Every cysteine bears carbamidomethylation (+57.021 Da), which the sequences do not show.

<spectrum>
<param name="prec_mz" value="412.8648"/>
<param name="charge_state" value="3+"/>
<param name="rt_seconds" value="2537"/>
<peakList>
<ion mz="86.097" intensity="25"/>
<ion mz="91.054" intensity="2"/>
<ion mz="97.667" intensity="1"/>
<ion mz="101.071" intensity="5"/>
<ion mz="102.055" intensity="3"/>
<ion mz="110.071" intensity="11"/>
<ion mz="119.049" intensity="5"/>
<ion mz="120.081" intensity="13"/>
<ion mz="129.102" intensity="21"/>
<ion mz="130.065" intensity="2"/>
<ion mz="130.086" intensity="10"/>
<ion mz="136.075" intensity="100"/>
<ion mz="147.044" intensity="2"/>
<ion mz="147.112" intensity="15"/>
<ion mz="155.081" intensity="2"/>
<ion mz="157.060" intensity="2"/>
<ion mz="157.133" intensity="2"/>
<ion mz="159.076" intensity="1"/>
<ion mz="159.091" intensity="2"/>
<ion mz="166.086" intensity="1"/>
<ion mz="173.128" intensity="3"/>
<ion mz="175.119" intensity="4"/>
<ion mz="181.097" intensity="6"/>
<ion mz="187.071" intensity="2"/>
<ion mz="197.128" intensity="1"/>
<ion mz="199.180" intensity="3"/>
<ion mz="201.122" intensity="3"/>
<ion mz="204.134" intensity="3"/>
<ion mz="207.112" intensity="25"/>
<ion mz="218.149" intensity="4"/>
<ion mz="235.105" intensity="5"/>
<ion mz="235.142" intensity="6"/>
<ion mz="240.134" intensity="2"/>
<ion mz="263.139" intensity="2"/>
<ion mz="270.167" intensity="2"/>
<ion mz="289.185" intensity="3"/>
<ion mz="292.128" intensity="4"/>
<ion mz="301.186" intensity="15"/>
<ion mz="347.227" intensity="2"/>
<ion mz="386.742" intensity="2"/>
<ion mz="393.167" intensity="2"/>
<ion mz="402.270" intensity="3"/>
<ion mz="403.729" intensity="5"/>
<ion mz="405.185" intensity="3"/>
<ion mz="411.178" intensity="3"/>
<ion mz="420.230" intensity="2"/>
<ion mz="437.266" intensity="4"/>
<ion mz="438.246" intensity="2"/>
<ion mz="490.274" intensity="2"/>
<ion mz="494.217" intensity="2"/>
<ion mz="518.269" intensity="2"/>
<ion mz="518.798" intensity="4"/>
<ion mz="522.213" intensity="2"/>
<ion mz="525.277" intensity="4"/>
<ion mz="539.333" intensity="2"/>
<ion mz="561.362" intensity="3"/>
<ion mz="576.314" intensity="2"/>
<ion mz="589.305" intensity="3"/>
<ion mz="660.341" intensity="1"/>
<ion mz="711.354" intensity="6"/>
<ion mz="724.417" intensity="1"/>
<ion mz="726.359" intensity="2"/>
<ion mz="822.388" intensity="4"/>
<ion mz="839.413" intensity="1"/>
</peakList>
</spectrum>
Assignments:
147.112 y1 +K
204.134 y2 +G
301.186 y3 +P
438.246 y4 +H
525.277 y5 +S
263.139 y5++
711.354 y6 +W
839.413 y7 +Q
235.105 b2 +YA
129.102 y1-H2O
130.086 y1-NH3
822.388 y7-NH3
207.112 a2
155.081 int(PG)
292.128 int(YQ)
393.167 int(WSH-H2O)
411.178 int(WSH)
101.071 imm. Q
110.071 imm. H
136.075 imm. Y
159.091 imm. W
First choice: YAYQWSHPGK - confident
Mods: none
Elemental formula: C59H77N15O15
Calculated mass: 1235.5724 Da

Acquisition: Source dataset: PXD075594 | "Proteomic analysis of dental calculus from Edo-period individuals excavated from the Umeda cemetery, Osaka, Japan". Experimental condition: organism: Homo sapiens; material: dental calculus (archaeological). The digestion used trypsin. MS2 spectra: HCD, acquired on Q Exactive Plus.